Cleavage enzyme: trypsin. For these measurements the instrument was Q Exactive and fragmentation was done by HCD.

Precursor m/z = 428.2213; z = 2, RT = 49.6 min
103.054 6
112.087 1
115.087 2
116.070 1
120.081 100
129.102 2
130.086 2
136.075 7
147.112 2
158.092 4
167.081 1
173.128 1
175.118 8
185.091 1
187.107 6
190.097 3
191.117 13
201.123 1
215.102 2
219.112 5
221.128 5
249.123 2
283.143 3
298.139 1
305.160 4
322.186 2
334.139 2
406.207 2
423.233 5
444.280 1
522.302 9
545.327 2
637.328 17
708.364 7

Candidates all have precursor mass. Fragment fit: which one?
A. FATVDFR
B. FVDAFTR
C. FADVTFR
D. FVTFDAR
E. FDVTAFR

Choice C (FADVTFR).

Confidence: 0.99
Matched peaks: 112.087: imm(R-NH3), 120.081: imm(F), 158.092: y1-NH3, 173.128: internal VT-CO, 175.118: y1, 187.107: internal DV-CO, 191.117: a2, 201.123: internal VT, 215.102: internal DV, 219.112: b2, 221.128: internal TF-CO, 249.123: internal TF, 305.160: y2-NH3, 322.186: y2, 334.139: b3, 406.207: y3-NH3, 423.233: y3, 522.302: y4, 637.328: y5, 708.364: y6